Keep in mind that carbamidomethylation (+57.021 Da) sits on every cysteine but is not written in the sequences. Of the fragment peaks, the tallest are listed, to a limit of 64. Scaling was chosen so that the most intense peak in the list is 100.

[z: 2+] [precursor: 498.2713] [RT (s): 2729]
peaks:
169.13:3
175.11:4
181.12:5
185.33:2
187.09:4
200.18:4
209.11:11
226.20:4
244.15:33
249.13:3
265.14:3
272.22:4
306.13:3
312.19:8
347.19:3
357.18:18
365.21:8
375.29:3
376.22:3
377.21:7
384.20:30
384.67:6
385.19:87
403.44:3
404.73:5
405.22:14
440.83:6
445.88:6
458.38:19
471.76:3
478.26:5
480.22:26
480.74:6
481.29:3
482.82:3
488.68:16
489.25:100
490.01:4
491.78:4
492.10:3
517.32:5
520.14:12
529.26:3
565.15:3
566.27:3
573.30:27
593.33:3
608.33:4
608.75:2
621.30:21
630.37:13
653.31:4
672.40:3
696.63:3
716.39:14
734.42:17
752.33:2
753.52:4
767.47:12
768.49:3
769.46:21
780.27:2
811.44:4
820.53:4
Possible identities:
1. EPPVDTLPK	very high, 99%
Modifications: none; Formula: C45H74N10O15; Theoretical neutral mass: 994.5335 Da; Precursor error: -5.5 ppm; Matched intensity: 58%; Bonds covered: 6 of 8; Protein: Uncharacterized protein (AB1Y20_015150, A0AB34JZJ6); Species: Prymnesium parvum
Peaks accounted for:
- y2+, 244.15
- y3+, 357.18
- y4+, 458.38
- y5+, 573.30
- y6+, 672.40
- y7+, 769.46
- y7++, 385.19
- b7+, 752.33
- b2-H2O+, 209.11
- b3-H2O+, 306.13
- b4-H2O+, 405.22
- b5-H2O+, 520.14
- b6-H2O+, 621.30
- b7-H2O+, 734.42
- p-H2O++, 489.25

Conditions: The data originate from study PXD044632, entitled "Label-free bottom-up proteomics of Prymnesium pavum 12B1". The sample was prepared from Prymnesium parvum. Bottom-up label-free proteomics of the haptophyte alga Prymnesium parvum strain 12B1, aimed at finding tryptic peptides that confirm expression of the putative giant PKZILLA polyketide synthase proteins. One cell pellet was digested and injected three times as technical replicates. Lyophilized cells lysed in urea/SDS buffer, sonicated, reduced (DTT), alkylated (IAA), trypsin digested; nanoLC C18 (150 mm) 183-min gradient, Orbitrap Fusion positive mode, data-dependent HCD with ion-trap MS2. Experimental condition: strain: 12B1; material: lyophilized cell pellet; extract: tryptic peptides (urea/SDS lysate). Proteins were subjected to digestion with trypsin. Acquisition details: instrument Orbitrap Fusion, fragmentation CID. Low-resolution MS/MS; allow 0.5 m/z on fragment masses.